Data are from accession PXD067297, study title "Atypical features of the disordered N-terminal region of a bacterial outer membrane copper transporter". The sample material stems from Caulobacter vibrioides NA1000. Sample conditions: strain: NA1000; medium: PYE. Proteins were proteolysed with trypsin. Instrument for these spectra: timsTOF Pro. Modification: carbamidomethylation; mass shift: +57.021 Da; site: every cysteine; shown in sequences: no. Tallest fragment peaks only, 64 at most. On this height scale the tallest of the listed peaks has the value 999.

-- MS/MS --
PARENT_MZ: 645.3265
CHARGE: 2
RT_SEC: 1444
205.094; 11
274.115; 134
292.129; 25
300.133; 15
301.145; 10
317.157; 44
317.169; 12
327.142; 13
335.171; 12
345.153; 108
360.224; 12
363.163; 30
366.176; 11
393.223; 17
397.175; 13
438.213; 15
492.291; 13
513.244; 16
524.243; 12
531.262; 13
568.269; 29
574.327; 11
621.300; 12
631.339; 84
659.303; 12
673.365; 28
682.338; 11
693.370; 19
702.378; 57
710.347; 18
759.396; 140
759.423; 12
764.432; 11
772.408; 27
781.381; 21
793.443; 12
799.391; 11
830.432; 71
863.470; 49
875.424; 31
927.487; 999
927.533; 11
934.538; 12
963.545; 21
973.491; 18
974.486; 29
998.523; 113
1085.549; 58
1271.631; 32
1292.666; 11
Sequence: GFSAPAGAGVDAAAK
Confidence: 99%
Modified residues: none; Theoretical neutral mass: 1288.6412 Da; Explained intensity: 76%; Source protein: Serine-pyruvate aminotransferase (CCNA_02687, A0A0H3CB84); Position in protein: 409-423; Protein's organism: Caulobacter vibrioides; Measured neutral mass: 1288.638 Da; Residues whose order the peaks leave open: G1-F2, V10-D11, A12-K15
Assignments: 927.487 is y11 | 759.396 is y9 | 274.115 is b3-H2O | 998.523 is y12 | 345.153 is b4-H2O | 631.339 is y7 | 830.432 is y10 | 1085.549 is y13 | 702.378 is y8 | 363.163 is b4 | 292.129 is b3 | 513.244 is b6-H2O | 531.262 is b6 | 659.303 is b8 | 360.224 is y4 | 335.171 is a4 | 205.094 is b2 | 574.327 is y6